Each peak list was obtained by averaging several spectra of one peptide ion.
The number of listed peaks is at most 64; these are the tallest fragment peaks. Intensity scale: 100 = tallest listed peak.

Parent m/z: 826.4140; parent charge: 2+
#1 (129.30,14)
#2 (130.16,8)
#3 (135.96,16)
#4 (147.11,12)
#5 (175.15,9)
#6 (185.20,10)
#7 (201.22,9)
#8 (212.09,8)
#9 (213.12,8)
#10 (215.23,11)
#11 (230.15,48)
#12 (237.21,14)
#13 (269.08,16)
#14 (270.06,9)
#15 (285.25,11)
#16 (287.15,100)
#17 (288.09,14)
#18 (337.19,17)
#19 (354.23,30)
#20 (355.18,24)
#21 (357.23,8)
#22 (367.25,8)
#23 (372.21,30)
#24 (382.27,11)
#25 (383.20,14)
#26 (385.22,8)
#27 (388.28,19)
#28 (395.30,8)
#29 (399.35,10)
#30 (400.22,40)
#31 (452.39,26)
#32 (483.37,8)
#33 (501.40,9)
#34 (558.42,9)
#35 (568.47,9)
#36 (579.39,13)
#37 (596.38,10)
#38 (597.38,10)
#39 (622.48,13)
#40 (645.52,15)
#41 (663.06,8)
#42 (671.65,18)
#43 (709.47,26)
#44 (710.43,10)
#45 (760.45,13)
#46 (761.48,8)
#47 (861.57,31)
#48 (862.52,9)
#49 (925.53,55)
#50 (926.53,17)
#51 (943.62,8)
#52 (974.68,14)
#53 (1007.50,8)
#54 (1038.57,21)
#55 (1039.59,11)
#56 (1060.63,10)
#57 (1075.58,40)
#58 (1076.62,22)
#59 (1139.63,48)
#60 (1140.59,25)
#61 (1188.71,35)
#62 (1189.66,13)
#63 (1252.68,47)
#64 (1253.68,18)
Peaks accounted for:
y(1)+ +K 147.11
y(3)+ +M[Oxidation]T 395.30
y(4)+ +G 452.39
y(6)+ +GI 622.48
y(9)+ +TDS 925.53
y(10)+ +I 1038.57
y(11)+ +T 1139.63
y(12)+ +I 1252.68
b(2)+ +DN 230.15
b(3)+ +G 287.15
b(4)+ +I 400.22
b(9)+ 943.62
b(2)-H2O+ 212.09
b(2)-NH3+ 213.12
b(3)-H2O+ 269.08
b(4)-H2O+ 382.27
b(4)-NH3+ 383.20
b(6)-H2O+ 596.38
a(4)+ 372.21
b(7)-H2O+ or y(7)+ 709.47
y(10)+ isotope 1039.59
y(11)+ isotope 1140.59
y(12)+ isotope 1253.68
Best match: DNGIITITDSGIGM[Oxidation]TK [near certain, 99%]
PTMs: oxidation on M14
Stretches of unproven order: D1-N2, T8-D9, G11-I12, M14-T15

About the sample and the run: This sample is of Zea mays origin. The peptide ions were fragmented by HCD. Expect fragment mass errors of up to 0.5 m/z.